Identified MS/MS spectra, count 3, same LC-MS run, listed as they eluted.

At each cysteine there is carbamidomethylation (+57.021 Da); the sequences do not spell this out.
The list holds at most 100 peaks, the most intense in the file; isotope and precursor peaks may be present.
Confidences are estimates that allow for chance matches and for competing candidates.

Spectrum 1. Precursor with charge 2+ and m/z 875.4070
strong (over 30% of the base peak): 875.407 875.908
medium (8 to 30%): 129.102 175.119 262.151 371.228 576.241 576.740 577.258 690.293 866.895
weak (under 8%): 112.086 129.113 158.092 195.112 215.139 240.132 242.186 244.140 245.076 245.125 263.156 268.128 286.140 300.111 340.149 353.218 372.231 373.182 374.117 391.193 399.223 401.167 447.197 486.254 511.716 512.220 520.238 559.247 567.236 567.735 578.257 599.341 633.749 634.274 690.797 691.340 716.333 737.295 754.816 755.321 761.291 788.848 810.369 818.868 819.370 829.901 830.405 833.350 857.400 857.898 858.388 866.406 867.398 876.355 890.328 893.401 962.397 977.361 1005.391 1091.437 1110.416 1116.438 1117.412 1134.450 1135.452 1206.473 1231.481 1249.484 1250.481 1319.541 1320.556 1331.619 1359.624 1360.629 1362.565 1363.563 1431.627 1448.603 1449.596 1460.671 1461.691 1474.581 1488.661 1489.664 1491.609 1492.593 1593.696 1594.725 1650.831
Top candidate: LKEIDEECRGEESR
Probability: 99%
Mods: only the fixed ones; Chemical formula: C69H116N22O29S; Precursor error: -0.3 ppm; Bonds covered: 12 of 13; Neutral mass: 1748.799 Da
Ion assignments: [(875.407, "precursor++"), (875.908, "precursor++ iso1"), (262.151, "y(2)"), (576.241, "y(9)++"), (866.895, "precursor-NH3++"), (371.228, "b(3)"), (175.119, "y(1)"), (577.258, "y(5)"), (576.740, "y(9)++ iso1"), (690.293, "y(11)++"), (242.186, "b(2)"), (866.406, "precursor-H2O++"), (447.197, "y(7)++"), (1249.484, "y(10)-NH3"), (391.193, "y(3)"), (867.398, "precursor-NH3++ iso1"), (1488.661, "b(12)"), (1491.609, "y(12)-NH3"), (511.716, "y(8)++"), (1362.565, "y(11)-NH3"), (1134.450, "y(9)-NH3"), (754.816, "y(12)++"), (567.236, "y(9)-H2O++"), (690.797, "y(11)++ iso1"), (1359.624, "b(11)"), (353.218, "b(3)-H2O"), (1489.664, "b(12) iso1"), (1005.391, "y(8)-NH3"), (1250.481, "y(10)-NH3 iso1"), (599.341, "b(5)"), (819.370, "y(13)++ iso1"), (1460.671, "a(12)"), (112.086, "imm R-NH3"), (755.321, "y(12)++ iso1"), (893.401, "y(7)"), (158.092, "y(1)-NH3"), (633.749, "y(10)++"), (818.868, "y(13)++"), (1331.619, "a(11)"), (716.333, "y(6)-NH3"), (486.254, "int. KEID"), (372.231, "b(3) iso1"), (578.257, "y(5) iso1"), (1360.629, "b(11) iso1"), (1135.452, "y(9)-NH3 iso1"), (244.140, "y(2)-H2O"), (520.238, "y(4)"), (129.113, "imm R"), (1363.563, "y(11)-NH3 iso1"), (373.182, "y(3)-H2O"), (263.156, "y(2) iso1"), (512.220, "y(8)++ iso1"), (559.247, "y(5)-H2O"), (245.125, "y(2)-NH3"), (567.735, "y(9)-H2O++ iso1"), (374.117, "int. DEE"), (245.076, "int. DE")]

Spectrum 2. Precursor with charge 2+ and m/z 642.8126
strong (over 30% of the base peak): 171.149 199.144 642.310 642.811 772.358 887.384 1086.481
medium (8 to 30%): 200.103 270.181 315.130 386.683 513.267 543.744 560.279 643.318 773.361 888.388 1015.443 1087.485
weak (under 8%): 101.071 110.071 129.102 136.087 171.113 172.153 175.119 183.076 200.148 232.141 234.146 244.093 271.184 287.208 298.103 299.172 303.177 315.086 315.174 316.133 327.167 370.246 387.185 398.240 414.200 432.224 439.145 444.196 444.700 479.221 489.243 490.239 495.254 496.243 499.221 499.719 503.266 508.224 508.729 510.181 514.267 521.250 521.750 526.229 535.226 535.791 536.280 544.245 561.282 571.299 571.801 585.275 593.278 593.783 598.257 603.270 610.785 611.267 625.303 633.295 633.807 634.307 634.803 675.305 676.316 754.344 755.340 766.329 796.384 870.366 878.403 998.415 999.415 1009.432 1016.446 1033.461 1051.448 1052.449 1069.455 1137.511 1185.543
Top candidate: VVAQDPDAGEAGR
Probability: 99%
Mods: none; Chemical formula: C52H85N17O21; Precursor error: +0.0 ppm; Bonds covered: 12 of 12; Neutral mass: 1283.611 Da
Ion assignments: [(772.358, "y(8)"), (642.811, "precursor++"), (1086.481, "y(11)"), (887.384, "y(9)"), (199.144, "b(2)"), (171.149, "a(2)"), (643.318, "precursor++ iso1"), (773.361, "y(8) iso1"), (315.130, "int. AQD"), (1087.485, "y(11) iso1"), (543.744, "y(11)++"), (513.267, "b(5)"), (200.103, "int. AQ"), (1015.443, "y(10)"), (888.388, "y(9) iso1"), (560.279, "y(6)"), (270.181, "b(3)"), (386.683, "y(8)++"), (489.243, "y(5)"), (544.245, "y(11)++ iso1"), (675.305, "y(7)"), (1016.446, "y(10) iso1"), (508.224, "y(10)++"), (244.093, "int. QD"), (398.240, "b(4)"), (998.415, "y(10)-NH3"), (535.226, "y(11)-NH3++"), (303.177, "y(3)"), (499.221, "y(10)-H2O++"), (634.307, "precursor-H2O++ iso1"), (633.807, "precursor-H2O++"), (444.196, "y(9)++"), (593.278, "y(12)++"), (299.172, "int. VAQ"), (499.719, "y(10)-H2O++ iso1"), (414.200, "int. VAQD"), (200.148, "b(2) iso1"), (514.267, "b(5) iso1"), (387.185, "y(8)++ iso1"), (316.133, "int. AQD iso1"), (232.141, "y(2)"), (593.783, "y(12)++ iso1"), (561.282, "y(6) iso1"), (508.729, "y(10)++ iso1"), (999.415, "y(10)-NH3 iso1"), (444.700, "y(9)++ iso1"), (754.344, "y(8)-H2O"), (172.153, "a(2) iso1"), (634.803, "precursor-H2O++ iso2"), (1185.543, "y(12)"), (1069.455, "y(11)-NH3"), (370.246, "a(4)"), (432.224, "y(4)"), (101.071, "imm Q"), (175.119, "y(1)"), (271.184, "b(3) iso1"), (796.384, "b(8)"), (171.113, "int. VA"), (496.243, "b(5)-NH3"), (495.254, "b(5)-H2O"), (870.366, "y(9)-NH3")]

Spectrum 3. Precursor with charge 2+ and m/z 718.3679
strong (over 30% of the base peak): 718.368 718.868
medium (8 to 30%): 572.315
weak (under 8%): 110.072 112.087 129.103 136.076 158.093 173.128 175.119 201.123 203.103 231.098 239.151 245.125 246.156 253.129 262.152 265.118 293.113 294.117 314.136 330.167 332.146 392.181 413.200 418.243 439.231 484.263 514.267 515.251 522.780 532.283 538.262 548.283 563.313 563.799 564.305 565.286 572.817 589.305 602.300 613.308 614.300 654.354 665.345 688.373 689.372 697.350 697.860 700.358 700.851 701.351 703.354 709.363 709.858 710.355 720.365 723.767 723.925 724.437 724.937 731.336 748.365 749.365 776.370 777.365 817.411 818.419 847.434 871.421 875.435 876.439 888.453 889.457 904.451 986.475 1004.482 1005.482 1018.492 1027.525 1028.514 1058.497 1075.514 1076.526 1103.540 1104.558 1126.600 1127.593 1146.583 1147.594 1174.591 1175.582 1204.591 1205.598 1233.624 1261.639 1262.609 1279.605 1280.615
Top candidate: YEVRAEVGNGVSR
Probability: 99%
Mods: none; Chemical formula: C60H98N20O21; Precursor error: -0.2 ppm; Bonds covered: 11 of 12; Neutral mass: 1434.721 Da
Ion assignments: [(718.368, "precursor++"), (718.868, "precursor++ iso1"), (572.315, "y(11)++"), (572.817, "y(11)++ iso1"), (709.858, "precursor-NH3++"), (709.363, "precursor-H2O++"), (888.453, "y(9)"), (710.355, "precursor-NH3++ iso1"), (688.373, "y(7)"), (175.119, "y(1)"), (293.113, "b(2)"), (589.305, "y(6)"), (265.118, "a(2)"), (1075.514, "b(10)"), (748.365, "b(6)"), (1027.525, "y(10)-NH3"), (817.411, "y(8)"), (136.076, "imm Y"), (245.125, "y(2)-NH3"), (889.457, "y(9) iso1"), (1126.600, "y(11)-NH3"), (548.283, "b(4)"), (689.372, "y(7) iso1"), (1174.591, "b(11)"), (563.799, "y(11)-NH3++"), (158.093, "y(1)-NH3"), (1146.583, "a(11)"), (1018.492, "b(9)"), (1076.526, "b(10) iso1"), (847.434, "b(7)"), (522.780, "y(10)++"), (514.267, "y(5)-H2O"), (538.262, "b(10)++"), (731.336, "b(6)-NH3"), (262.152, "y(2)"), (749.365, "b(6) iso1"), (720.365, "a(6)"), (112.087, "imm R-NH3"), (418.243, "y(4)"), (904.451, "b(8)"), (294.117, "b(2) iso1"), (1147.594, "a(11) iso1"), (515.251, "y(5)-NH3"), (818.419, "y(8) iso1"), (563.313, "y(11)-H2O++"), (602.300, "b(5)-NH3"), (532.283, "y(5)"), (564.305, "y(11)-NH3++ iso1"), (392.181, "b(3)"), (871.421, "y(9)-NH3"), (1058.497, "b(10)-NH3")]

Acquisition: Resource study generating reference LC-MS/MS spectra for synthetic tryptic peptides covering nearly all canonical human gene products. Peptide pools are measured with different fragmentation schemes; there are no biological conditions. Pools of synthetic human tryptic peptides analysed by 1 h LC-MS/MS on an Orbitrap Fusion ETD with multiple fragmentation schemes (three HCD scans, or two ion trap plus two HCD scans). How were the ions fragmented? By HCD. The peptides are synthetic standards.